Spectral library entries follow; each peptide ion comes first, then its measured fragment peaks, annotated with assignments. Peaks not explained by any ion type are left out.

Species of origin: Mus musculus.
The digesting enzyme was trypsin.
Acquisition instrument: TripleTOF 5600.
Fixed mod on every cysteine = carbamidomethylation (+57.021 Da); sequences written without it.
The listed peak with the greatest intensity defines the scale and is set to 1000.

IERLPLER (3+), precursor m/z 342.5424
- 175.1209=47 = y1
- 256.6639=23 = b4 2+
- 257.6495=23 = y4 2+
- 304.1676=23 = y2
- 305.1943=69 = b5 2+
- 392.2421=173 = y6 2+
- 399.2307=120 = b3
- 400.2182=18 = y3-NH3
- 417.2533=108 = y3
- 456.7658=1000 = y7 2+
- 512.3204=126 = b4
- 514.3082=116 = y4
- 609.3643=34 = b5
- 894.5132=69 = y7-H2O
Posterior probability: 99%